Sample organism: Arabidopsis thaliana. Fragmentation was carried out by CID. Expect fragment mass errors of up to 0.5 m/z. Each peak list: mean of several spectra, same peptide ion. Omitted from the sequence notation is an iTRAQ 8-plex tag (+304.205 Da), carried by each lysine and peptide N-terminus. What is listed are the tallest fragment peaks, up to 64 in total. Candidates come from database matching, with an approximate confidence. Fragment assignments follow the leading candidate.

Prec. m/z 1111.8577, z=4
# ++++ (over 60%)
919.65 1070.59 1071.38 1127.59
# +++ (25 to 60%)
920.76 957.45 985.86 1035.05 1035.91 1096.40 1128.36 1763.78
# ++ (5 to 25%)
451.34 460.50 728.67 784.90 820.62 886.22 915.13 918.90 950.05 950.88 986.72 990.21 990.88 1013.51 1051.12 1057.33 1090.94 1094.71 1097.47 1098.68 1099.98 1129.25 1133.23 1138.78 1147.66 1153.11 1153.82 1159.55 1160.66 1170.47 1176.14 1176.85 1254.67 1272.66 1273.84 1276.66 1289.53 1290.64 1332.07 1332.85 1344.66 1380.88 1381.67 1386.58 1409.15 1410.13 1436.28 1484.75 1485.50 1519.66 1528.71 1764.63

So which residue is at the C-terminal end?
Lysine, i.e. K.

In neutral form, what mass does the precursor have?
From (m/z − 1.00728) × 4 we get 4443.402 Da.

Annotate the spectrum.
m/z 451.34: y1 +K
m/z 919.65: y5
m/z 460.50: y5 2+
m/z 1147.66: y7 +DI
m/z 1276.66: y8 +E
m/z 1096.40: y16 2+
m/z 1153.11: y17 2+ +N
m/z 1273.84: y20 2+ +AVA
m/z 1332.07: y30 3+
m/z 1013.51: b3 +FKE
m/z 728.67: b7 2+
m/z 784.90: b8 2+ +L
m/z 820.62: b9 2+ +A
m/z 886.22: b10 2+ +M
m/z 950.05: b11 2+ +Q
m/z 1035.05: b13 2+ +AV
m/z 1070.59: b14 2+ +A
m/z 1127.59: b15 2+ +N
m/z 1176.14: b16 2+ +P
m/z 1289.53: b18 2+ +QV
m/z 1484.75: b21 2+ +QYV
m/z 1528.71: b22 2+ +S
m/z 1763.78: b26 2+
m/z 1344.66: b19-H2O 2+
m/z 1098.68: a4
m/z 985.86: b12 2+ or a3
m/z 920.76: y5 isotope

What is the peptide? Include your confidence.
{"FKELVDDLAMQAVANPQVQYVSIEDIPEEIK": "99%"}

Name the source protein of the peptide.
Polyprotein of EF-Ts, chloroplastic (PETs, Q9SZD6), residues 843 to 873.

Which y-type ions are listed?
y1, y5, y7, y8, y16, y17, y20 and y30.